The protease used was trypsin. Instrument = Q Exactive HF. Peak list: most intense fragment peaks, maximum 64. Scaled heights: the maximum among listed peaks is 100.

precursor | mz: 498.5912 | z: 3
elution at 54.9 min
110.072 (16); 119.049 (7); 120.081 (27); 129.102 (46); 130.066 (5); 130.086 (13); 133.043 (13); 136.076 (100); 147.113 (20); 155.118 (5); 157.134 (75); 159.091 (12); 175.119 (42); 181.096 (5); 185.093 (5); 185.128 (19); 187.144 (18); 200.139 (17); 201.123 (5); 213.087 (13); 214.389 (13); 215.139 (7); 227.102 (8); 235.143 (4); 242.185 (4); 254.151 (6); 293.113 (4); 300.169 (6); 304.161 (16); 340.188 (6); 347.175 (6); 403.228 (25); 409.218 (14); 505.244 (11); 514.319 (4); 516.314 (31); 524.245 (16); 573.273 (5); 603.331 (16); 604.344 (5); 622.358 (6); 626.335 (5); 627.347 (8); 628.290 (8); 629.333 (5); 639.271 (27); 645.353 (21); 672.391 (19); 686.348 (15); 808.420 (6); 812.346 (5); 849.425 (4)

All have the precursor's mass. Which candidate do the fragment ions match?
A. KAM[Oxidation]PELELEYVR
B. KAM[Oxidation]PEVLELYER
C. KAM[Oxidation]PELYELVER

Selected: C, KAM[Oxidation]PELYELVER.

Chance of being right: 0.90
Ions assigned:
136.08	Y immonium
175.12	y1
200.14	b2
304.16	y2
340.19	internal PEL
347.18	b3
403.23	y3
516.31	y4
573.27	b5
622.36	b6-CH4SO
627.35	y5-H2O
645.35	y5
686.35	b6
808.42	y6
849.43	b7